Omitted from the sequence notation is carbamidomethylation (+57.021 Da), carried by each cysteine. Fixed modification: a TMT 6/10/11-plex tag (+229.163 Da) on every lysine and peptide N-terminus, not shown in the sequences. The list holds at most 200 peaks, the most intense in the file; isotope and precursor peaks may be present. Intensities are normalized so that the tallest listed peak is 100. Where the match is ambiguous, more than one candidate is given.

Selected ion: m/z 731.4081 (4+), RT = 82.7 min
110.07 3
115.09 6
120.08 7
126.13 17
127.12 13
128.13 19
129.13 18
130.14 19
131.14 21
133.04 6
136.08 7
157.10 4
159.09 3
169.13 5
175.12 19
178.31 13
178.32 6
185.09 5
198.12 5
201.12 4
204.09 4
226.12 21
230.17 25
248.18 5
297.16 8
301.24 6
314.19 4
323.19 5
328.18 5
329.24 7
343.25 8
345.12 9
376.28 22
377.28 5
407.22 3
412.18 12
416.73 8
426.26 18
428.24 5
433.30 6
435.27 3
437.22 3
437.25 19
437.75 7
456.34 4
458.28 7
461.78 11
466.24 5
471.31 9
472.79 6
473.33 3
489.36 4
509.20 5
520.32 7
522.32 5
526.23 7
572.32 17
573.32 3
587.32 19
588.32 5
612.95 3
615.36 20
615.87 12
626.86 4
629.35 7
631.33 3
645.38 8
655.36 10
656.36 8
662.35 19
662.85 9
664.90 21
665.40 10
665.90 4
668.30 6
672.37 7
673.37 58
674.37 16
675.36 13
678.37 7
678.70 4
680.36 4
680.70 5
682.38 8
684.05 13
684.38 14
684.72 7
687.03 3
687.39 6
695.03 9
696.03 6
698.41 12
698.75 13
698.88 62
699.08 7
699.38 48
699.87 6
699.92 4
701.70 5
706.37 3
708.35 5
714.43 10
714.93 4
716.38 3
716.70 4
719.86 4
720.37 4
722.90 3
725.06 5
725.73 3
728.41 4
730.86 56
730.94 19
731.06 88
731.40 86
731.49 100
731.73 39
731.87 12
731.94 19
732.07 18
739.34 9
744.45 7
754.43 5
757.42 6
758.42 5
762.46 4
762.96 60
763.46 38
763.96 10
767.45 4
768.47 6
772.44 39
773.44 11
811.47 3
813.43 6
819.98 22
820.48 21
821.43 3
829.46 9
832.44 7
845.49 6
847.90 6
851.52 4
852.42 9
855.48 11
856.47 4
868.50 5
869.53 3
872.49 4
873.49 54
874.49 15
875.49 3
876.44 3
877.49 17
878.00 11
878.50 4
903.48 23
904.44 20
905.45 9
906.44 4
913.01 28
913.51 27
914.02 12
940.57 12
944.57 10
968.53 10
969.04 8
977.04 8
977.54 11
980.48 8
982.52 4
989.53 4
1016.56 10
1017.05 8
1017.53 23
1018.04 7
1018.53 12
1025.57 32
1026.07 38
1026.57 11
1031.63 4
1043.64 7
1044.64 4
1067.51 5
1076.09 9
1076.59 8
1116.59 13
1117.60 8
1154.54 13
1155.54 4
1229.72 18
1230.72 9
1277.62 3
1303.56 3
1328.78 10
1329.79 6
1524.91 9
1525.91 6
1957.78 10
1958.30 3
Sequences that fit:
- VENTVTPQADNPVVWVKPVTDR - 0.99
Elemental formula: C125[13C]8H214N32[15N]2O39
Theoretical neutral mass: 2921.6017 Da
Precursor error: +0.6 ppm
Intensity explained: 46%
Bonds covered: 18 of 21
Measured neutral mass: 2921.603 Da
Residues whose order the peaks leave open: P18-D21
Annotated peaks: y11 2+ (762.96), b4 (673.37), b6 (873.49), b5 (772.44), y16 2+ isotope (1026.07), y11 2+ isotope (763.46), y16 2+ (1025.57), y14 2+ (913.01), y14 2+ isotope (913.51), tag ion (230.17), y12 2+ (819.98), PQ internal (226.12), y12 2+ isotope (820.48), y9 2+ (664.90), reporter (131.14), y8 2+ (615.36), y5 (587.32), y1 (175.12), reporter (130.14), reporter (128.13), y8 (1229.72), reporter (129.13), b3 (572.32), y13 2+ (877.49), reporter (126.13), b4 isotope (674.37), b6 isotope (874.49), y16 3+ isotope (684.38), reporter (127.12), y16 3+ (684.05), PQAD internal (412.18), y8 2+ isotope (615.87), y14 2+ 2nd isotope (914.02), b5 isotope (773.44), y13 2+ isotope (878.00), y15 2+ isotope (977.54), y16 2+ 2nd isotope (1026.57), b6-H2O (855.48), y16-H2O 2+ (1016.56), y11 2+ 2nd isotope (763.96), b4-H2O (655.36), y6 (944.57), y15-NH3 2+ (968.53), y9 (1328.78), y9 2+ isotope (665.40), y10 2+ (714.43), y11 (1524.91), y17 2+ (1076.09), y8 isotope (1230.72), y15-NH3 2+ isotope (969.04), y17 2+ isotope (1076.59), y15 2+ (977.04), PQA internal (297.16), a4 (645.38), a5 (744.45), b2 (458.28), b1 (329.24), y16 3+ 2nd isotope (684.72), y7 (1043.64), PQADN internal (526.23), a6 (845.49), a1 (301.24), y6 2+ (472.79), y9 isotope (1329.79), y11 isotope (1525.91), y7 2+ (522.32), b5-H2O (754.43), PQ-CO internal (198.12), y5 isotope (588.32), y10 2+ isotope (714.93), y13 2+ 2nd isotope (878.50), y9 2+ 2nd isotope (665.90), TV internal (201.12), y7 isotope (1044.64), immonium W (159.09), y12-NH3 2+ (811.47), b6 2nd isotope (875.49), b3 isotope (573.32)

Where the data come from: Organism: Arabidopsis thaliana. Seedlings lysed in urea/SDS buffer, FASP digestion, TMT6 labelling, offline pre-fractionation on Ultimate 3000, nano-LC-MS/MS on Orbitrap Fusion Lumos with EASY-nLC; Proteome Discoverer 2.1 and Scaffold Q+. Sample conditions: strain: Col-4; material: seedlings; genotype: wild type; medium: half-strength Murashige and Skoog, 1% sucrose, agar; fraction: 5. Proteolytic enzyme: trypsin. Data were collected with HCD fragmentation on Orbitrap Fusion Lumos.